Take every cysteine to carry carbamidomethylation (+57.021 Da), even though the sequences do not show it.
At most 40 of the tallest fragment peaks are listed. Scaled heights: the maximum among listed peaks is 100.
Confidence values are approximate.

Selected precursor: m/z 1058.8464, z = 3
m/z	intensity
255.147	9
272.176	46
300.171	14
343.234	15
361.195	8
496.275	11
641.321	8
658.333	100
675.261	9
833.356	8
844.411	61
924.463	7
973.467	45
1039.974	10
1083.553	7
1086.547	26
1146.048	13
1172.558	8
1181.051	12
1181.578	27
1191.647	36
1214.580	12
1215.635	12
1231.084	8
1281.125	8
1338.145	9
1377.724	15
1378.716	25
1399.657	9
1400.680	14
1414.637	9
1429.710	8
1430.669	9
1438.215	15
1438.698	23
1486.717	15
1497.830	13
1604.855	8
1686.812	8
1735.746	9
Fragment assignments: 361.195 (y2 +WR); 658.333 (y5 +PEA); 844.411 (y6 +W); 973.467 (y7 +E); 1086.547 (y8 +L); 1214.580 (y9 +Q); 1399.657 (y11 +GQ); 1486.717 (y12 +S); 675.261 (b6)
ID: GMDLEETSVLTQALAQSGQQLEWPEAWR selected as M+1
Match confidence: 0.90
Modifications: none | Calculated monoisotopic mass: 3172.5135 Da | Share of listed intensity explained: 40% | Precursor neutral mass: 3173.517 Da (M+1 peak) | Order not fixed by the main ion series: G1-E6, T7-Q16, G18-Q19, P24-A26, W27-R28

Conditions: Taxonomy: Homo sapiens. Sample conditions: material: lung tissue; clinical group: adjacent non-malignant lung tissue; method: nanoLC-MS/MS, Q Exactive Plus, data-dependent, label-free. The sample was digested using trypsin. Dissociation method: HCD.